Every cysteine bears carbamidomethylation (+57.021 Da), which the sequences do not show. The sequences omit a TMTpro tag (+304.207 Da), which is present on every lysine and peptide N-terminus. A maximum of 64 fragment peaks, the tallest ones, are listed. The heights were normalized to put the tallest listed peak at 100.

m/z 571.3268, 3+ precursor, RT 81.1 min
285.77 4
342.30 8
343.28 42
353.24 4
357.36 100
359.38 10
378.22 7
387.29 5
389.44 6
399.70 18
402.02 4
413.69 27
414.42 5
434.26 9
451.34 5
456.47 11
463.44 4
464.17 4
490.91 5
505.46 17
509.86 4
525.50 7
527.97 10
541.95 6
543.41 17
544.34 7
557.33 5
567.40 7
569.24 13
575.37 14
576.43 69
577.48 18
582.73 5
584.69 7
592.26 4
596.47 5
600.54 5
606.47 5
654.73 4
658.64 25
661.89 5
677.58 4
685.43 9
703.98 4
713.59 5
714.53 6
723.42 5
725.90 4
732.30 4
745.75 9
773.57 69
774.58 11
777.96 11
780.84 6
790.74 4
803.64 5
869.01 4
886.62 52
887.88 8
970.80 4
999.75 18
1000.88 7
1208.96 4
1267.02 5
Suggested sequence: EAAHLLN(deam)DALAIR
Probability: 99%
Elemental formula: C69[13C]7H127N19[15N]2O23 | Theoretical neutral mass: 1710.9589 Da | Mass error: -0.2 ppm | Explained intensity: 65% | Source protein: Kinesin light chain 2 (KLC2, Q9H0B6) | Neutral mass: 1710.959 Da
Peak identities: 359.38 y3 | 543.41 y5 | 658.64 y6 | 773.57 y7 | 387.29 y7++ | 886.62 y8 | 999.75 y9 | 569.24 y10++ | 434.26 b1 | 505.46 b2 | 576.43 b3 | 713.59 b4 | 357.36 b4++ | 413.69 b5++ | 527.97 b7++ | 677.58 b10++ | 342.30 y3-NH3 | 525.50 y5-H2O | 685.43 a4 | 544.34 y5 13C | 577.48 b3 13C | 774.58 y7 13C | 1000.88 y9 13C

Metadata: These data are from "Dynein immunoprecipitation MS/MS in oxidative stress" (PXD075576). Organism of origin: Homo sapiens. Digestion was done with trypsin. The instrument in this experiment was Orbitrap Eclipse; ions were fragmented by HCD. Expect fragment mass errors of up to 0.5 m/z.